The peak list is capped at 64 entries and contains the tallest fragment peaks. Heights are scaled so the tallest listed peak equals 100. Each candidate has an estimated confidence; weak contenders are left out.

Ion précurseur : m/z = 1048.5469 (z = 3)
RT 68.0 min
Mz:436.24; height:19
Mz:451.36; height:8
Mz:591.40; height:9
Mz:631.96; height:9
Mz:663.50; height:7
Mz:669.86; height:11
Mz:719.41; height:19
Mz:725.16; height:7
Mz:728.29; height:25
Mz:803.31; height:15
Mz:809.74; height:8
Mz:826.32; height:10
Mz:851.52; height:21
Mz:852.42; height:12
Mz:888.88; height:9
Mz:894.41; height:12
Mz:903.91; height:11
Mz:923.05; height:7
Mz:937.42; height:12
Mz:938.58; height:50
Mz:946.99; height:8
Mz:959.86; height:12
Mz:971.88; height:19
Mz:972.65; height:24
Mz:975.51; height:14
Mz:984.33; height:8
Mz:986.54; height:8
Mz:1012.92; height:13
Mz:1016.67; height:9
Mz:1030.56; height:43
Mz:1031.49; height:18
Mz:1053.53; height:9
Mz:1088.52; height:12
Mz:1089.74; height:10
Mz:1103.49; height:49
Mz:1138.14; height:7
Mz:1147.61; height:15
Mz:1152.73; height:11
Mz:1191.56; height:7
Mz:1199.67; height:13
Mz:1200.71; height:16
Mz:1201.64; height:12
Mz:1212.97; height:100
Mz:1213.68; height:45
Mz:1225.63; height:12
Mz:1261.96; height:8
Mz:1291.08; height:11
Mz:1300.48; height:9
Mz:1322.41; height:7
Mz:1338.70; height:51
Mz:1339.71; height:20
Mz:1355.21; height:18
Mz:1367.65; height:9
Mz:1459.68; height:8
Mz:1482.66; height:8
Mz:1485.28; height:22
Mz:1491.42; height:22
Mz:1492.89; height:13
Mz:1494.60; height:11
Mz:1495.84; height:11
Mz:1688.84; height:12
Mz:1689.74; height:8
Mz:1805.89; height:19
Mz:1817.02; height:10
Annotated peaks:
ion	m/z
y1 +K[+304.2071]	451.36
y5	851.52
y6 +S	938.58
y7 +D	1053.53
y8 +V	1152.73
y10 +SQ	1367.65
y14	1805.89
y15++ +L	959.86
b1 +[+304.2071]-M	436.24
b6	975.51
b7 +L	1088.52
b8 +H	1225.63
b9 +L	1338.70
b9++	669.86
b13++	888.88
b17++	1103.49
b18-H2O++	1138.14
y14++ or y22+++	903.91
y5 M+1	852.42
b9 M+1	1339.71
Peptide: [+304.2071]-MPEANQLHLPNLNSQVDSPSSEK[+304.2071]
Certainty: 0.99
Other candidates: none
Error: -0.8 ppm
Matched intensity: 35%
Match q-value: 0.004

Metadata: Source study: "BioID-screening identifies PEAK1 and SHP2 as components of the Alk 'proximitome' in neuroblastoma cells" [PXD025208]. The sample was obtained from Homo sapiens. Sample details: strain: neuroblastoma cell line expressing inducible ALK-BirA*; material: cells; extract: streptavidin pull-down of biotinylated proteins. Cleavage enzyme: trypsin. Acquisition: CID on Orbitrap Fusion Lumos. MS2 resolution: low (0.5 m/z tolerance).